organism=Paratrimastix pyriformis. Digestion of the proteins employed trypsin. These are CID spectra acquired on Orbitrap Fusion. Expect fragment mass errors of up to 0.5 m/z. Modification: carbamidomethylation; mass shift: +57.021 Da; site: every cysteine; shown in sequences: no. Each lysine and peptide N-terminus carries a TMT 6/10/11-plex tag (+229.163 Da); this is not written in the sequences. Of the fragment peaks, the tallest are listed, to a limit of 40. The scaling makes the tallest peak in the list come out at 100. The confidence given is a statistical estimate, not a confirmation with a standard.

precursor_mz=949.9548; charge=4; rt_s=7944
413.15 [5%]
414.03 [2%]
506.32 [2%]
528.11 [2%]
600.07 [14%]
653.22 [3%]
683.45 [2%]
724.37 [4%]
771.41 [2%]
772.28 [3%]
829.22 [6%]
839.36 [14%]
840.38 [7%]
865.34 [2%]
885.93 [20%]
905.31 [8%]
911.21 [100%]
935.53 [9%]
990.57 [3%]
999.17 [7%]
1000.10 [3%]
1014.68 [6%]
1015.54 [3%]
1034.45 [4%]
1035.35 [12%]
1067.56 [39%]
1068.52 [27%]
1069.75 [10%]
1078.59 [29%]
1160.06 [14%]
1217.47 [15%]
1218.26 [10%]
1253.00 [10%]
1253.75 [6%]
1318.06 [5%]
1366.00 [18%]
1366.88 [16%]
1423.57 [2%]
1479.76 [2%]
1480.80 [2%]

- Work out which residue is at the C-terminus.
  Arginine, i.e. R.

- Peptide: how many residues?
  Number of residues: 31.

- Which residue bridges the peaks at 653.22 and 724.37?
  Observed difference: 71.15. Matching residue: alanine (A). Residue mass: 71.04.

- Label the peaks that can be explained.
  911.21 -> y24(3+), 1067.56 -> b7, 1068.52 -> b7 M+1, 1366.00 -> y24(2+), 1217.47 -> y21(2+), 600.07 -> y10(2+), 1160.06 -> y20(2+), 839.36 -> b5, 1253.00 -> y22(2+), 999.17 -> y17(2+), 724.37 -> b4, 1034.45 -> y18(2+), 653.22 -> b3, 771.41 -> y13(2+), 1423.57 -> y25(2+), 506.32 -> b2

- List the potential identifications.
  FEFADLDPEADYSAQVIDEVDPSRPQYTHGR
Match confidence: 0.99

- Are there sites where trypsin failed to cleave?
  No site was missed.

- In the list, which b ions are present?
  b2, b3, b4, b5 and b7.

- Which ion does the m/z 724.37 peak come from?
  m/z 724.37 corresponds to b4, i.e. the first 4 residues (FEFA), charge 1+.